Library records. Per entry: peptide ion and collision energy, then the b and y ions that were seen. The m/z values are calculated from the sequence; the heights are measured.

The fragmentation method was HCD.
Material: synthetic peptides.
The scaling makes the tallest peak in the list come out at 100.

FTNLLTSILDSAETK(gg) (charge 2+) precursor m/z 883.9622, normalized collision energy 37
249.123; 19% "b(2)"
261.156; 58% "y(1)"
362.203; 100% "y(2)"
363.166; 67% "b(3)"
476.250; 30% "b(4)"
491.246; 12% "y(3)"
562.283; 12% "y(4)"
589.334; 8% "b(5)"
649.315; 14% "y(5)"
690.382; 3% "b(6)"
764.342; 12% "y(6)"
777.414; 2% "b(7)"
877.426; 12% "y(7)"
990.510; 4% "y(8)"
1077.542; 5% "y(9)"
1178.590; 9% "y(10)"
1291.674; 3% "y(11)"

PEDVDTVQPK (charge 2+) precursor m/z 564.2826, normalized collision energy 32
147.113; 8% "y(1)"
227.103; 56% "b(2)"
244.166; 100% "y(2)"
342.130; 62% "b(3)"
372.224; 16% "y(3)"
441.198; 17% "b(4)"
471.293; 7% "y(4)"
556.225; 22% "b(5)"
572.340; 25% "y(5)"
657.273; 11% "b(6)"
687.367; 42% "y(6)"
756.341; 6% "b(7)"
786.436; 21% "y(7)"
884.400; 9% "b(8)"
901.463; 83% "y(8)"
1030.505; 56% "y(9)"

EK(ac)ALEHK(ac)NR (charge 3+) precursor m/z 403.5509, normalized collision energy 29
175.119; 8% "y(1)"
289.162; 18% "y(2)"
298.667; 64% "y(4)++"
300.155; 3% "b(2)"
363.188; 23% "y(5)++"
371.193; 1% "b(3)"
419.730; 41% "y(6)++"
455.249; 100% "y(7)++"
459.267; 50% "y(3)"
540.301; 8% "y(8)++"
596.326; 45% "y(4)"
725.369; 39% "y(5)"
838.453; 6% "y(6)"
909.490; 2% "y(7)"

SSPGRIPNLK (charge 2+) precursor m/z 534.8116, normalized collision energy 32
147.113; 20% "y(1)"
175.071; 12% "b(2)"
260.197; 7% "y(2)"
374.240; 1% "y(3)"
405.217; 2% "b(8)++"
447.780; 100% "y(8)++"
461.759; 2% "b(9)++"
471.293; 8% "y(4)"
485.247; 4% "b(5)"
491.296; 13% "y(9)++"
584.377; 1% "y(5)"
598.331; 6% "b(6)"
797.499; 5% "y(7)"
809.426; 17% "b(8)"
894.552; 34% "y(8)"
922.510; 10% "b(9)"

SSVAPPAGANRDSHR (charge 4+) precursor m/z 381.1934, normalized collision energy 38
175.071; 20% "b(2)"
175.119; 100% "y(1)"
274.140; 43% "b(3)"
312.178; 9% "y(2)"
345.177; 34% "b(4)"
360.848; 6% "y(10)+++"
399.210; 48% "y(3)"
428.213; 5% "y(7)++"
442.230; 9% "b(5)"
456.723; 41% "y(8)++"
492.242; 58% "y(9)++"
514.237; 27% "y(4)"
540.768; 73% "y(10)++"
589.295; 8% "y(11)++"
852.421; 5% "b(10)"

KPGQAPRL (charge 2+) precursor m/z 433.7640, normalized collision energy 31
226.155; 6% "b(2)"
368.217; 6% "b(7)++"
369.716; 31% "y(7)++"
385.256; 5% "y(3)"
456.293; 9% "y(4)"
482.272; 1% "b(5)"
584.352; 10% "y(5)"
641.373; 42% "y(6)"
738.426; 100% "y(7)"

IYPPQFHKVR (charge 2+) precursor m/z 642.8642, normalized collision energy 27
277.155; 5% "b(2)"
456.264; 6% "y(7)++"
504.791; 100% "y(8)++"
586.322; 4% "y(9)++"
911.521; 6% "y(7)"
1008.574; 12% "y(8)"

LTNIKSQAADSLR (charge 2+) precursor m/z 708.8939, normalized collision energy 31
175.119; 9% "y(1)"
215.139; 10% "b(2)"
329.182; 40% "b(3)"
375.235; 27% "y(3)"
442.266; 11% "b(4)"
488.265; 16% "y(9)++"
544.807; 7% "y(10)++"
561.299; 7% "y(5)"
601.828; 19% "y(11)++"
632.336; 12% "y(6)"
652.352; 8% "y(12)++"
760.395; 16% "y(7)"
847.427; 100% "y(8)"
975.522; 66% "y(9)"
1088.606; 8% "y(10)"
1202.649; 9% "y(11)"

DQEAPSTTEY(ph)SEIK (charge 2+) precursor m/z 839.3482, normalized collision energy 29
244.093; 35% "b(2)"
373.135; 39% "b(3)"
444.173; 15% "b(4)"
617.766; 31% "y(10)++"
653.284; 3% "y(11)++"
719.301; 2% "y(5)"
848.344; 2% "y(6)"
949.391; 10% "y(7)"
1050.439; 6% "y(8)"
1137.471; 10% "y(9)"
1234.524; 100% "y(10)"
1305.561; 13% "y(11)"
1434.604; 2% "y(12)"

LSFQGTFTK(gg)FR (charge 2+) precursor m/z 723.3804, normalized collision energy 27
175.119; 7% "y(1)"
201.123; 8% "b(2)"
322.187; 10% "y(2)"
348.192; 3% "b(3)"
476.250; 8% "b(4)"
533.272; 2% "b(5)"
549.788; 10% "y(8)++"
564.325; 9% "y(3)"
623.322; 28% "y(9)++"
634.320; 2% "b(6)"
665.373; 20% "y(4)"
666.838; 15% "y(10)++"
781.388; 1% "b(7)"
812.441; 28% "y(5)"
913.489; 22% "y(6)"
970.510; 100% "y(7)"
1098.569; 28% "y(8)"
1124.573; 2% "b(9)"
1245.637; 7% "y(9)"
1332.670; 3% "y(10)"

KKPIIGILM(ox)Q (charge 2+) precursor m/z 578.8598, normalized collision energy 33
147.076; 92% "y(1)"
257.197; 53% "b(2)"
294.112; 100% "y(2)"
354.250; 2% "b(3)"
375.765; 8% "b(7)++"
407.196; 36% "y(3)"
432.307; 11% "b(8)++"
467.334; 16% "b(4)"
505.825; 11% "b(9)++"
520.280; 2% "y(4)"
577.301; 9% "y(5)"
580.418; 29% "b(5)"
637.440; 6% "b(6)"
690.385; 8% "y(6)"
750.524; 25% "b(7)"
863.608; 22% "b(8)"
900.522; 13% "y(8)"
1010.643; 10% "b(9)"
1028.617; 3% "y(9)"

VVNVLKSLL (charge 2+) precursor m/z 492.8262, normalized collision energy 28
132.102; 17% "y(1)"
199.144; 60% "b(2)"
245.186; 2% "y(2)"
313.187; 32% "b(3)"
393.758; 2% "y(7)++"
412.255; 9% "b(4)"
427.279; 1% "b(8)++"
443.292; 4% "y(8)++"
460.313; 27% "y(4)"
525.340; 5% "b(5)"
573.397; 51% "y(5)"
672.465; 22% "y(6)"
740.466; 11% "b(7)"
786.508; 100% "y(7)"
853.551; 5% "b(8)"
885.577; 12% "y(8)"